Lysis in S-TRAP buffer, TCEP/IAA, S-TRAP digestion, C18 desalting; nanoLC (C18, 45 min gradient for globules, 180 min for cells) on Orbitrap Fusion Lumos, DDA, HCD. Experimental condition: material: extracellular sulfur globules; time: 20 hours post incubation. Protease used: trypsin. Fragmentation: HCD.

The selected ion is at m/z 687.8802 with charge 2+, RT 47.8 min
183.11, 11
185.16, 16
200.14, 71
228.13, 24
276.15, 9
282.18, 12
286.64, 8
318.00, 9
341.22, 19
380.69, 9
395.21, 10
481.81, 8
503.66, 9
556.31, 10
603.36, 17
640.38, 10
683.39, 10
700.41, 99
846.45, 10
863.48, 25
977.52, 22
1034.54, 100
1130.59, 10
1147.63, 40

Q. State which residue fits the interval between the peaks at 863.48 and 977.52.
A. The residue mass of asparagine (N) is 114.04, which matches the gap of 114.04.

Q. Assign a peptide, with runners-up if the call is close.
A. NLLGNYPPLFAR - 0.99

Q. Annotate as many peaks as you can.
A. y5 603.36 | y6 700.41 | y7 863.48 | y8 977.52 | y9 1034.54 | y10 1147.63 | b2 228.13 | b3 341.22 | y6-NH3 683.39 | y7-NH3 846.45 | y10-NH3 1130.59 | a2 200.14

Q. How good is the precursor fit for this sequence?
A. That is an error of +0.2 ppm, since the calculated m/z is 687.8801.

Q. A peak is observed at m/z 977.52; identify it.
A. The identity of the m/z 977.52 peak is y8: the last 8 residues (NYPPLFAR), charge 1+.